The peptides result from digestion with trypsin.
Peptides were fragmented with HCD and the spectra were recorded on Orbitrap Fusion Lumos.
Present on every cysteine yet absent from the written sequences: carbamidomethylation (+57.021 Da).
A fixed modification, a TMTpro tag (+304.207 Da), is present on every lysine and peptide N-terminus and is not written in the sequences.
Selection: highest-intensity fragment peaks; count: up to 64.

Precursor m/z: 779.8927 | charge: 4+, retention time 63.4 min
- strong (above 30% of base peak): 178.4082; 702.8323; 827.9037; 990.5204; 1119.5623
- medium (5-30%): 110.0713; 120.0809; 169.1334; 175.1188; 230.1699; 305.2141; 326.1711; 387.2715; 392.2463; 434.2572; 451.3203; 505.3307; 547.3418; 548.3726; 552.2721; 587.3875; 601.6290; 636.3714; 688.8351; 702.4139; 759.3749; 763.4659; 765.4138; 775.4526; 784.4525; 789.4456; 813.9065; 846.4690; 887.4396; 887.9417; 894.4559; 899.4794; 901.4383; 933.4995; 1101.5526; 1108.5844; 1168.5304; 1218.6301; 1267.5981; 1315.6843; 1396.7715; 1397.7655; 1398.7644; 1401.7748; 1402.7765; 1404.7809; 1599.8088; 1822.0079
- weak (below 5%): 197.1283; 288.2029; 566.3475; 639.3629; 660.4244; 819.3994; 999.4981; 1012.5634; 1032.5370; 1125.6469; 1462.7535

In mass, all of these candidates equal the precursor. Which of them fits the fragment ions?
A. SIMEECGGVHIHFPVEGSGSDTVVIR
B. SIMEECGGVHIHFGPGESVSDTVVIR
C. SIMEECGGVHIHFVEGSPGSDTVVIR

A, which is SIMEECGGVHIHFPVEGSGSDTVVIR. Matched b and y ions per candidate: 27 for A, 21 for B and 22 for C.

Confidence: high
Ion assignments:
y(1) 175.12
y(2) 288.20
y(3) 387.27
y(5) 587.39
y(6) 702.41
y(7) 789.45
y(8) 846.47
y(9) 933.50
y(10) 990.52
y(11) 1119.56
y(12) 1218.63
y(13) 1315.68
y(14) 1462.75
y(15) 1599.81
b(1) 392.25
b(2) 505.33
b(3) 636.37
b(4) 765.41
b(5) 894.46
b(8) 1168.53
b(9) 1267.60
b(10)^2 702.83
b(11)^2 759.37
b(12)^2 827.90
b(12)^3 552.27
b(13)^2 901.44
b(15)^2 999.50
y(11)-H2O 1101.55
int PV-CO 169.13
int PV 197.13
int PVE 326.17
imm. H 110.07
imm. F 120.08
tag ion 305.21
Apparently also in the isolation window: EILDAFDK (2+), giving y(1) 451.32, b(2) 547.34, y(2) 566.35, b(3) 660.42, b(4) 775.45, y(4) 784.45, y(5) 899.48, y(6) 1012.56, b(7) 1108.58, y(7) 1125.65